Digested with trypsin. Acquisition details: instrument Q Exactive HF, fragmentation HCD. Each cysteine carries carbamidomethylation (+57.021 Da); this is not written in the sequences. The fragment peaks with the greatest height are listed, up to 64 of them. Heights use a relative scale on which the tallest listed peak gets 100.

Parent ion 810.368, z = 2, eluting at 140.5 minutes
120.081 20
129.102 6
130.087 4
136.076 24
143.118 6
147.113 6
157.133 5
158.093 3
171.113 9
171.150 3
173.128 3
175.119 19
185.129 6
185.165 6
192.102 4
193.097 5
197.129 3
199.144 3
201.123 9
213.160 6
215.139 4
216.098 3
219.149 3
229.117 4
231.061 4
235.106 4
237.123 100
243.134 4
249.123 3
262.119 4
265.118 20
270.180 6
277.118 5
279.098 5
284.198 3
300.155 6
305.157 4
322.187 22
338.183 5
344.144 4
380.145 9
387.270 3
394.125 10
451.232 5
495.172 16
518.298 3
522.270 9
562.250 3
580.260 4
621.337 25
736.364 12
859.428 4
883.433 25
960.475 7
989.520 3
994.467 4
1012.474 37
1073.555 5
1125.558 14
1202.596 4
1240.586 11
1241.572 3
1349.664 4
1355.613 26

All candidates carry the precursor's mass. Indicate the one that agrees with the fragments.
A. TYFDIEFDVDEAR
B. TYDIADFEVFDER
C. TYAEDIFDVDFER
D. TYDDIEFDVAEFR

Answer: D (TYDDIEFDVAEFR). The number of matched b and y ions is 3 for A, 5 for B, 4 for C and 14 for D.

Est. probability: 99%
What each peak is: 175.119: y1 | 322.187: y2 | 451.232: y3 | 522.270: y4 | 621.337: y5 | 736.364: y6 | 883.433: y7 | 1012.474: y8 | 1125.558: y9 | 1240.586: y10 | 1355.613: y11 | 265.118: b2 | 380.145: b3 | 495.172: b4 | 158.093: y1-NH3 | 994.467: y8-H2O | 237.123: a2 | 143.118: int(VA-CO) | 171.113: int(VA) | 201.123: int(DI-CO) | 215.139: int(IE-CO) | 229.117: int(DI) | 231.061: int(DD) | 243.134: int(IE) | 249.123: int(EF-CO) | 277.118: int(EF) | 279.098: int(YD) | 300.155: int(VAE) | 344.144: int(DDI) | 394.125: int(YDD) | 120.081: imm. F | 136.076: imm. Y